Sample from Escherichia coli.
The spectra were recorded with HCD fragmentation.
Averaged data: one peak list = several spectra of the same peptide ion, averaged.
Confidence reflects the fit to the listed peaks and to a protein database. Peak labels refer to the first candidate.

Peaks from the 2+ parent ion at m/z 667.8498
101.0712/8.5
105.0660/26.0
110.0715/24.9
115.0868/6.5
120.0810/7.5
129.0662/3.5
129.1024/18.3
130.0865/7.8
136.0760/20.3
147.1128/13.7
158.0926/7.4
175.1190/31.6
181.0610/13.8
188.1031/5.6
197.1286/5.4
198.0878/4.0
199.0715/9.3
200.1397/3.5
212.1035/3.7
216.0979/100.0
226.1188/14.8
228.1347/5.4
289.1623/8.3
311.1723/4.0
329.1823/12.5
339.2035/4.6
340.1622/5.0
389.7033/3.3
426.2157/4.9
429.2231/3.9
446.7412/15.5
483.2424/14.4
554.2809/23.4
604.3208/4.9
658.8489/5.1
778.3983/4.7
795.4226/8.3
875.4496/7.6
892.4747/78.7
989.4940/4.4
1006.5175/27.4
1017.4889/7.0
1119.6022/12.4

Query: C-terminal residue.
That is arginine (R).

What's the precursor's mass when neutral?
The calculation (m/z − 1.00728) × 2 returns 1333.685 Da.

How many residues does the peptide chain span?
The peptide has 13 residues.

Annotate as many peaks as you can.
101.0712 immonium Q, 110.0715 immonium H, 129.0662 AG internal, 158.0926 y1-NH3, 175.1190 y1, 188.1031 a2, 198.0878 b2-H2O, 199.0715 b2-NH3, 200.1397 IN-CO internal, 212.1035 NP internal, 216.0979 b2, 226.1188 PQ internal, 228.1347 IN internal, 289.1623 y3, 311.1723 b3-H2O, 329.1823 b3, 339.2035 PQL internal, 340.1622 NPQ internal, 389.7033 y8-NH3^2, 446.7412 y9^2, 483.2424 y5, 554.2809 y6, 604.3208 PQLAGH internal, 658.8489 precursor-H2O^2, 778.3983 y8-NH3, 795.4226 y8, 875.4496 y9-NH3, 892.4747 y9, 989.4940 y10-NH3, 1006.5175 y10, 1119.6022 y11

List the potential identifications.
SQINPQLAGHGGR
Match confidence: 0.99
Next best: none close

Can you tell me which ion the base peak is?
The peak at m/z 216.0979 belongs to b2, i.e. the first 2 residues (SQ), charge 1+.

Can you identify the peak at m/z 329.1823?
You are looking at b3 at m/z 329.1823, which corresponds to the first 3 residues (SQI), charge 1+.

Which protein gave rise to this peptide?
Fe/S biogenesis protein NfuA (nfuA, P63020), residues 117 to 129.